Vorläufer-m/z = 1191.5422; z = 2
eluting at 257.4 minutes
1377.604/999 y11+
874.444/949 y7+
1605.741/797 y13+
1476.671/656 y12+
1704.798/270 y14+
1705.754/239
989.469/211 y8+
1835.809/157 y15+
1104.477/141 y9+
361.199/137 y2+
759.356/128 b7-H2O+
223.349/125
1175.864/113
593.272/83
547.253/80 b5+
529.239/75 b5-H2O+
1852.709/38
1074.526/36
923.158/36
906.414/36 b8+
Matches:
  SSIQMMVEVWSDDPLSSEWR (0.90)
Modified residues: none; Chemical formula: C103H156N26O35S2; Calculated monoisotopic mass: 2381.0668 Da; Precursor error: +1.3 ppm; Intensity explained: 87%; Bonds covered: 9 of 19; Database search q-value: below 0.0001; Observed mass: 2381.070 Da; Stretches of unproven order: S1-M5, W10-S11, P14-E18, W19-R20

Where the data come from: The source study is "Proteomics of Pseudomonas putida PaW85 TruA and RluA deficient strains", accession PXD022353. The specimen is from Pseudomonas putida KT2440. Digestion protease: trypsin. The data come from LTQ Orbitrap XL.